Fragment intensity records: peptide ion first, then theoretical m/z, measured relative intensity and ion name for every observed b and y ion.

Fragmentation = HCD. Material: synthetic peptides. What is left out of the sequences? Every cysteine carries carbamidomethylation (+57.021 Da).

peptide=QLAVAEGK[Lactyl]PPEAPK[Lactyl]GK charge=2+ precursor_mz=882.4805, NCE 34
147.113 → 12 <y1>
204.134 → 3 <y2>
242.150 → 19 <b2>
313.187 → 16 <b3>
404.250 → 4 <y3>
412.255 → 4 <b4>
483.293 → 6 <b5>
501.303 → 41 <y4>
572.340 → 9 <y5>
701.383 → 6 <y6>
798.436 → 15 <y7>
818.451 → 10 <y15²⁺>
895.488 → 100 <y8>
1152.626 → 6 <y10>
1352.706 → 6 <y12>

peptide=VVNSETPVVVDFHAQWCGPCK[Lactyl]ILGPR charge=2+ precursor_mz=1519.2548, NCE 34
175.119 → 34 <y1>
199.144 → 87 <b2>
272.172 → 37 <y2>
313.187 → 79 <b3>
329.193 → 100 <y3>
400.219 → 27 <b4>
442.277 → 77 <y4>
529.262 → 33 <b5>
555.361 → 35 <y5>
630.309 → 47 <b6>
727.362 → 37 <b7>
755.477 → 33 <y6>
826.430 → 33 <b8>
925.499 → 18 <b9>
1069.582 → 76 <y9>
2013.942 → 77 <y16>

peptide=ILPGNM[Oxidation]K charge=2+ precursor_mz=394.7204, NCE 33
147.113 → 83 <y1>
227.175 → 41 <b2>
281.636 → 84 <y5²⁺>
294.148 → 20 <y2>
408.191 → 14 <y3>
465.213 → 53 <y4>
562.265 → 100 <y5>

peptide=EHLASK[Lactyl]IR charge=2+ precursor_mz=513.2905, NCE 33
175.119 → 40 <y1>
226.119 → 8 <b4²⁺>
267.109 → 52 <b2>
288.203 → 7 <y2>
380.193 → 18 <b3>
448.769 → 20 <y7²⁺>
488.319 → 5 <y3>
575.351 → 25 <y4>
646.388 → 82 <y5>
759.472 → 100 <y6>

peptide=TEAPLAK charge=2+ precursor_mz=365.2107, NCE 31
147.113 → 15 <y1>
214.647 → 7 <y4²⁺>
218.150 → 27 <y2>
231.098 → 59 <b2>
250.166 → 2 <y5²⁺>
302.135 → 5 <b3>
331.234 → 7 <y3>
399.187 → 1 <b4>
428.287 → 44 <y4>
499.324 → 100 <y5>
512.271 → 1 <b5>
628.366 → 27 <y6>

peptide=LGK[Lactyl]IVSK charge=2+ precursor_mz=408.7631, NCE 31
147.113 → 59 <y1>
171.113 → 15 <b2>
234.145 → 31 <y2>
292.194 → 1 <b5²⁺>
323.710 → 5 <y5²⁺>
333.213 → 22 <y3>
352.221 → 2 <y6²⁺>
371.229 → 40 <b3>
446.297 → 32 <y4>
484.313 → 7 <b4>
583.381 → 2 <b5>
646.413 → 21 <y5>
670.413 → 1 <b6>
703.435 → 100 <y6>

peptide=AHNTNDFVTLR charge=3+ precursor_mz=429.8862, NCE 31
175.119 → 96 <y1>
195.129 → 4 <y3²⁺>
209.103 → 29 <b2>
244.663 → 3 <y4²⁺>
269.622 → 3 <b5²⁺>
288.203 → 26 <y2>
318.197 → 1 <y5²⁺>
323.146 → 9 <b3>
327.136 → 7 <b6²⁺>
389.251 → 100 <y3>
424.194 → 7 <b4>
488.319 → 73 <y4>
538.237 → 4 <b5>
557.270 → 1 <b10²⁺>
635.388 → 18 <y5>
653.264 → 36 <b6>
750.414 → 3 <y6>
800.332 → 19 <b7>
899.401 → 1 <b8>

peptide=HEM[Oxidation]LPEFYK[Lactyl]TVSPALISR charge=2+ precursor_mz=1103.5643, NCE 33
175.119 → 22 <y1>
262.151 → 6 <y2>
267.109 → 66 <b2>
375.235 → 9 <y3>
414.144 → 42 <b3>
488.319 → 3 <y4>
527.228 → 40 <b4>
656.409 → 21 <y6>
743.441 → 30 <y7>
753.324 → 4 <b6>
840.454 → 4 <y14²⁺>
842.509 → 15 <y8>
900.392 → 8 <b7>
943.557 → 29 <y9>
1063.455 → 5 <b8>
1143.673 → 27 <y10>
1263.571 → 4 <b9>
1306.737 → 27 <y11>
1453.805 → 23 <y12>
1582.848 → 9 <y13>
1679.900 → 100 <y14>
1792.984 → 16 <y15>
1940.020 → 4 <y16>

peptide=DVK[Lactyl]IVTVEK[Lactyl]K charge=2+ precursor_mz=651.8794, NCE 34
147.113 → 100 <y1>
215.103 → 6 <b2>
347.229 → 65 <y2>
415.219 → 44 <b3>
476.271 → 12 <y3>
528.303 → 8 <b4>
575.340 → 10 <y4>
676.388 → 24 <y5>
728.419 → 5 <b6>
775.456 → 44 <y6>
888.540 → 33 <y7>
1088.656 → 10 <y8>

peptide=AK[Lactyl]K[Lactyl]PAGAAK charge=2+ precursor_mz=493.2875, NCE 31
147.113 → 39 <y1>
218.150 → 12 <y2>
272.160 → 56 <b2>
289.187 → 13 <y3>
320.687 → 2 <b5²⁺>
346.208 → 14 <y4>
357.711 → 6 <y7²⁺>
417.246 → 6 <y5>
457.769 → 16 <y8²⁺>
472.277 → 34 <b3>
514.298 → 100 <y6>
697.388 → 2 <b6>
714.414 → 70 <y7>
839.462 → 1 <b8>
914.531 → 1 <y8>

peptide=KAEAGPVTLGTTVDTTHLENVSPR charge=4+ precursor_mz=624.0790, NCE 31
175.119 → 36 <y1>
200.139 → 5 <b2>
229.124 → 8 <b5²⁺>
272.172 → 27 <y2>
277.650 → 42 <b6²⁺>
327.184 → 5 <b7²⁺>
329.182 → 10 <b3>
359.204 → 27 <y3>
377.708 → 18 <b8²⁺>
400.219 → 14 <b4>
456.569 → 9 <y12³⁺>
457.241 → 66 <b5>
462.761 → 2 <b10²⁺>
476.254 → 23 <y8²⁺>
554.293 → 15 <b6>
572.315 → 13 <y5>
577.302 → 11 <y10²⁺>
598.320 → 15 <b18³⁺>
614.318 → 65 <y17³⁺>
634.815 → 69 <y11²⁺>
641.334 → 2 <b19³⁺>
653.362 → 45 <b7>
679.348 → 8 <b20³⁺>
684.349 → 55 <y12²⁺>
701.358 → 31 <y6>
734.873 → 16 <y13²⁺>
754.409 → 75 <b8>
765.392 → 16 <y22³⁺>
785.397 → 8 <y14²⁺>
813.908 → 100 <y15²⁺>
867.493 → 12 <b9>
920.974 → 3 <y17²⁺>
924.515 → 10 <b10>
951.501 → 26 <y8>
1019.034 → 5 <y19²⁺>
1047.545 → 2 <y20²⁺>
1052.548 → 9 <y9>
1153.596 → 7 <y10>
1268.623 → 15 <y11>
1367.691 → 2 <y12>

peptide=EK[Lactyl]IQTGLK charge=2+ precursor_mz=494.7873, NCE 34
147.113 → 28 <y1>
260.197 → 8 <y2>
317.218 → 25 <y3>
330.166 → 14 <b2>
330.208 → 1 <y6²⁺>
418.266 → 56 <y4>
430.266 → 4 <y7²⁺>
443.250 → 2 <b3>
546.325 → 44 <y5>
659.409 → 100 <y6>
729.378 → 1 <b6>
859.525 → 5 <y7>